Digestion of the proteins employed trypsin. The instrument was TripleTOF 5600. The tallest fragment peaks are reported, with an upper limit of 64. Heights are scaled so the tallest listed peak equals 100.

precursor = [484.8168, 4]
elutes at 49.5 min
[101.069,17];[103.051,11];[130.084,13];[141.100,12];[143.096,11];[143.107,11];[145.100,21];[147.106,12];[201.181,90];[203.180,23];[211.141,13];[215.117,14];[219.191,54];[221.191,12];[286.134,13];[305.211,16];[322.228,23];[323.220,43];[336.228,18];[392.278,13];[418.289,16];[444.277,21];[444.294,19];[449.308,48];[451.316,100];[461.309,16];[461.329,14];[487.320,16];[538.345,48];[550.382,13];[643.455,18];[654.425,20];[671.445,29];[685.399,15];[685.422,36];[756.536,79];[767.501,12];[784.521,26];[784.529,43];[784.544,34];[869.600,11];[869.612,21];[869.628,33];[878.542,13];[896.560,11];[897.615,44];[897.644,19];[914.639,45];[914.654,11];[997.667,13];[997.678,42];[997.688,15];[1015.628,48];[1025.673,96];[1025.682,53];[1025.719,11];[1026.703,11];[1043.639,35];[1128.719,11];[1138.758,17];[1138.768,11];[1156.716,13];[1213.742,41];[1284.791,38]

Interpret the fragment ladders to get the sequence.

A neutral mass of 1935.238 Da follows from the precursor at m/z 484.8168 with charge 4+.

y fragments, read from the C-terminus, starting with one water and one proton (19.018):
y1 451.316: +432.298 = K(+304.21)
y2 538.345: +87.029 = S
y3 685.422: +147.077 = F
The whole peptide (MH+) lies 1250.82 above the last y ion, matching an unresolved gap

The b series goes from the N-terminus, and its starting value is a proton (1.007):
b1 461.309: +460.302 = R with the terminal +304.21
b3 671.445: +210.136 = possibly L/I + P
b4 784.529: +113.084 = L/I
b5 897.615: +113.086 = L/I
b6 1025.682: +128.067 = Q
b7 1138.758: +113.076 = L/I

Between the cleavages of b 1138.758 and y 685.422, by the precursor mass: 113.07 = L/I

That gives [+304.2054]-R<gap 210.136>LLQLLFSK[+304.2054]; these steps do not settle the rest. Mass does not tell L from I, so L stands for either.

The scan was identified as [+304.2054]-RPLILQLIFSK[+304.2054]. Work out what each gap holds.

The gap of 210.136 is PL, calculated 210.137.
Peptide mass: 1935.249 Da (calculated).

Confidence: high
Annotation: 305.211 tag ion, 336.228 b(3)²⁺, 449.308 b(5)²⁺, 451.316 y(1), 461.309 b(1), 538.345 y(2), 643.455 a(3), 654.425 b(3)-NH3, 671.445 b(3), 685.422 y(3), 756.536 a(4), 767.501 b(4)-NH3, 784.529 b(4), 897.615 b(5), 997.678 a(6), 1025.682 b(6), 1138.758 b(7)